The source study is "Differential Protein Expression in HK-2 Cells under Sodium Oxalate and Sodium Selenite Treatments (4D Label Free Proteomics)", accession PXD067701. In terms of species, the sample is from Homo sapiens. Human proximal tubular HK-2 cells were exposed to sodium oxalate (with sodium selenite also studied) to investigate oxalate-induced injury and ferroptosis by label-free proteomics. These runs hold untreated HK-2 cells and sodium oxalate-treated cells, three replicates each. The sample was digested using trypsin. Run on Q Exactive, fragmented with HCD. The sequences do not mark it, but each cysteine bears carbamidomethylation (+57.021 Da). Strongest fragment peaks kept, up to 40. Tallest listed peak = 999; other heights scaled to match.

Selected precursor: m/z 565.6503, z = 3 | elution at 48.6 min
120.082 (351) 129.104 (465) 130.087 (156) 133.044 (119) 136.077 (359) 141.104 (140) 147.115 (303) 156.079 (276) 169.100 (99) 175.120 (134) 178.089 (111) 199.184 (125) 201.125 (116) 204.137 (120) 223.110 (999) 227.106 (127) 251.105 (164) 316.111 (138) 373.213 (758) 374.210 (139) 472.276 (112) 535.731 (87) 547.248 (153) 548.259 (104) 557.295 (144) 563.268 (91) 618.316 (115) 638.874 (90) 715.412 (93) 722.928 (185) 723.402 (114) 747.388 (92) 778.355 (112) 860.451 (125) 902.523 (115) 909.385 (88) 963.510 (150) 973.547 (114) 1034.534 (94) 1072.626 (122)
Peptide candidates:
- SYPAHEQIALLVPEK | fairly high, 90%
Calculated monoisotopic mass: 1693.9039 Da; Matched intensity: 44%; Backbone bonds with an ion: 4 of 14; Protein match: Endoplasmic reticulum aminopeptidase 2 (ERAP2, Q6P179); Organism: Homo sapiens; Specificity: one end was not made by the enzyme; Order not fixed by the main ion series: S1-Y2, P3-A4, H5-V12, P13-E14
Explained peaks: 147.12 (y1) | 373.21 (y3) | 638.87 (y11++) | 251.11 (b2) | 129.10 (y1-H2O) | 130.09 (y1-NH3) | 223.11 (a2) | 136.08 (imm Y)